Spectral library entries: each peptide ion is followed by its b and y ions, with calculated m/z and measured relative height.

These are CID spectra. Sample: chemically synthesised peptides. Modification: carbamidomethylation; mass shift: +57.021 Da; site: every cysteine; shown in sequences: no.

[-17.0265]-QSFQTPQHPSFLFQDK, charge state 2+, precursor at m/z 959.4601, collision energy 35
<peaks>
1771.807 11 <b15>
1656.781 9 <b14>
1528.722 13 <b13>
1444.722 5 <y12>
1381.654 19 <b12>
1343.674 78 <y11>
1268.569 9 <b11>
1246.621 2 <y10>
1121.501 5 <b10>
1118.563 26 <y9>
1034.469 2 <b9>
981.504 100 <y8>
937.416 58 <b8>
903.944 3 <y15(2+)>
886.407 3 <b15(2+)>
884.451 9 <y7>
860.428 6 <y14(2+)>
828.894 5 <b14(2+)>
800.357 2 <b7>
797.419 9 <y6>
786.894 2 <y13(2+)>
722.865 15 <y12(2+)>
672.299 25 <b6>
650.351 12 <y5>
623.814 2 <y10(2+)>
575.246 24 <b5>
559.785 3 <y9(2+)>
537.267 15 <y4>
474.198 4 <b4>
390.198 3 <y3>
346.140 2 <b3>
</peaks>

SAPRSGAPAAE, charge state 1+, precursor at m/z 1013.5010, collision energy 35
<peaks>
926.469 21 <y10>
866.448 90 <b10>
855.432 100 <y9>
795.411 35 <b9>
758.379 8 <y8>
724.374 4 <b8>
627.321 42 <b7>
602.278 6 <y7>
556.284 21 <b6>
499.262 10 <b5>
458.225 2 <y5>
412.230 19 <b4>
387.187 35 <y4>
</peaks>

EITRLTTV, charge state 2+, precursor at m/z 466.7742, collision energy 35
<peaks>
815.462 40 <b7>
714.414 40 <b6>
690.414 29 <y6>
613.367 9 <b5>
589.367 9 <y5>
433.266 6 <y4>
408.235 74 <b7(2+)>
320.182 17 <y3>
243.134 9 <b2>
219.134 100 <y2>
</peaks>

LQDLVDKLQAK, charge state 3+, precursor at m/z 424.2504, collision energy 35
<peaks>
801.483 1 <y7>
702.414 2 <y6>
684.356 1 <b6>
587.388 2 <y5>
579.330 60 <y10(2+)>
569.329 1 <b5>
562.819 2 <b10(2+)>
527.301 2 <b9(2+)>
515.301 100 <y9(2+)>
470.261 1 <b4>
459.293 3 <y4>
457.787 5 <y8(2+)>
406.729 3 <b7(2+)>
401.245 4 <y7(2+)>
357.177 3 <b3>
351.711 2 <y6(2+)>
346.208 4 <y3>
294.197 4 <y5(2+)>
242.150 10 <b2>
147.113 1 <y1>
</peaks>

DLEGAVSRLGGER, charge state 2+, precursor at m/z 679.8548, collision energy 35
<peaks>
1184.591 9 <b12>
941.505 3 <b9>
828.421 3 <b8>
672.320 6 <b7>
622.341 100 <y12(2+)>
565.799 4 <y11(2+)>
531.289 4 <y5>
501.278 43 <y10(2+)>
486.219 2 <b5>
418.204 2 <y4>
229.118 1 <b2>
</peaks>

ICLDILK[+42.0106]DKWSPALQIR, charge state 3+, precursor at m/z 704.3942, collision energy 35
<peaks>
1414.740 5 <b11>
1327.708 3 <b10>
1141.629 7 <b9>
1013.534 1 <b8>
999.546 9 <y16(2+)>
970.547 11 <y8>
969.032 4 <b16(2+)>
919.530 100 <y15(2+)>
912.490 3 <b15(2+)>
898.507 1 <b7>
862.988 34 <y14(2+)>
848.461 3 <b14(2+)>
805.475 9 <y13(2+)>
791.919 3 <b13(2+)>
784.468 29 <y7>
748.933 15 <y12(2+)>
728.401 9 <b6>
697.436 54 <y6>
692.391 17 <y11(2+)>
664.358 13 <b10(2+)>
615.317 11 <b5>
600.383 10 <y5>
571.318 7 <b9(2+)>
529.346 6 <y4>
502.233 7 <b4>
485.777 3 <y8(2+)>
416.262 4 <y3>
392.737 7 <y7(2+)>
387.206 4 <b3>
349.221 14 <y6(2+)>
300.695 1 <y5(2+)>
288.203 2 <y2>
274.122 11 <b2>
</peaks>

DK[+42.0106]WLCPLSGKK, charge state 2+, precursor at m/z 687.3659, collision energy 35
<peaks>
1227.619 7 <b10>
1099.524 3 <b9>
1088.592 69 <y9>
1042.503 5 <b8>
955.471 5 <b7>
902.513 61 <y8>
842.387 2 <b6>
789.429 70 <y7>
745.334 11 <b5>
629.852 29 <y10(2+)>
629.398 100 <y6>
614.313 1 <b10(2+)>
585.303 19 <b4>
544.800 12 <y9(2+)>
532.345 2 <y5>
521.755 2 <b8(2+)>
472.219 53 <b3>
419.261 9 <y4>
373.171 1 <b5(2+)>
332.229 4 <y3>
286.140 30 <b2>
</peaks>

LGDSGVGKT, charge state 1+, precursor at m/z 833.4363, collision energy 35
<peaks>
720.352 5 <y8>
714.378 100 <b8>
663.331 15 <y7>
586.283 17 <b7>
548.304 66 <y6>
529.262 45 <b6>
461.272 9 <y5>
430.193 5 <b5>
404.250 5 <y4>
373.172 3 <b4>
305.182 6 <y3>
286.140 6 <b3>
</peaks>

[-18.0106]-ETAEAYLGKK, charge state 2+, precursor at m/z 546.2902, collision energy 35
<peaks>
945.468 1 <b9>
879.493 3 <y8>
817.373 3 <b8>
808.456 15 <y7>
760.351 8 <b7>
679.414 100 <y6>
647.267 31 <b6>
608.377 69 <y5>
490.774 2 <y9(2+)>
484.204 42 <b5>
445.313 44 <y4>
440.250 23 <y8(2+)>
413.167 29 <b4>
404.732 8 <y7(2+)>
340.211 2 <y6(2+)>
332.229 30 <y3>
284.124 8 <b3>
275.208 3 <y2>
213.087 1 <b2>
</peaks>

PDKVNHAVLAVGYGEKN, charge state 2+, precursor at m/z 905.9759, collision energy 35
<peaks>
1550.796 17 <b15>
1470.770 12 <y14>
1421.754 8 <b14>
1371.702 31 <y13>
1364.732 25 <b13>
1257.659 25 <y12>
1201.669 15 <b12>
1144.647 100 <b11>
1120.600 44 <y11>
1049.563 38 <y10>
1045.579 44 <b10>
974.542 46 <b9>
950.494 54 <y9>
861.458 62 <b8>
857.450 12 <y16(2+)>
839.949 60 <b16(2+)>
837.410 52 <y8>
799.936 83 <y15(2+)>
775.902 21 <b15(2+)>
766.373 40 <y7>
762.389 38 <b7>
735.889 4 <y14(2+)>
711.380 6 <b14(2+)>
691.352 29 <b6>
686.354 2 <y13(2+)>
682.870 6 <b13(2+)>
667.305 77 <y6>
610.283 8 <y5>
572.827 2 <b11(2+)>
554.293 8 <b5>
447.220 12 <y4>
440.250 12 <b4>
341.182 8 <b3>
</peaks>

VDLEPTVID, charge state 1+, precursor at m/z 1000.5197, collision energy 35
<peaks>
867.482 81 <b8>
786.424 2 <y7>
754.398 100 <b7>
673.340 2 <y6>
655.330 12 <b6>
544.298 63 <y5>
457.229 3 <b4>
328.187 2 <b3>
</peaks>

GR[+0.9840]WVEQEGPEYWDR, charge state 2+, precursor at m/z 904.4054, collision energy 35
<peaks>
1633.692 8 <b13>
1593.697 13 <y12>
1518.665 9 <b12>
1407.618 23 <y11>
1332.585 14 <b11>
1308.549 47 <y10>
1179.506 37 <y9>
1169.522 11 <b10>
1051.448 37 <y8>
1040.480 1 <b9>
943.427 9 <b8>
922.405 100 <y7>
886.405 49 <b7>
875.895 2 <y13(2+)>
865.384 47 <y6>
797.352 58 <y12(2+)>
768.331 2 <y5>
757.363 6 <b6>
654.778 2 <y10(2+)>
639.289 25 <y4>
629.304 4 <b5>
500.262 7 <b4>
476.225 26 <y3>
472.217 2 <b8(2+)>
401.193 13 <b3>
290.146 6 <y2>
</peaks>

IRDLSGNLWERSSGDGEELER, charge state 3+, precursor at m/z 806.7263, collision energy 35
<peaks>
1184.606 8 <b10>
1122.530 27 <b20(2+)>
1078.465 10 <y10>
1074.993 26 <y19(2+)>
1058.009 12 <b19(2+)>
1055.563 4 <b9>
1017.480 19 <y18(2+)>
1001.467 23 <b18(2+)>
991.433 4 <y9>
960.938 12 <y17(2+)>
936.945 19 <b17(2+)>
917.422 5 <y16(2+)>
904.401 5 <y8>
888.911 1 <y15(2+)>
872.424 3 <b16(2+)>
869.484 7 <b8>
847.379 2 <y7>
843.913 100 <b15(2+)>
831.890 3 <y14(2+)>
786.400 10 <b14(2+)>
775.348 5 <y13(2+)>
757.889 5 <b13(2+)>
756.400 5 <b7>
732.352 63 <y6>
714.373 6 <b12(2+)>
682.308 3 <y12(2+)>
675.331 3 <y5>
670.857 9 <b11(2+)>
642.357 2 <b6>
617.787 11 <y11(2+)>
585.336 2 <b5>
546.288 10 <y4>
528.285 3 <b9(2+)>
498.303 2 <b4>
496.220 1 <y9(2+)>
417.246 7 <y3>
385.219 7 <b3>
270.192 3 <b2>
</peaks>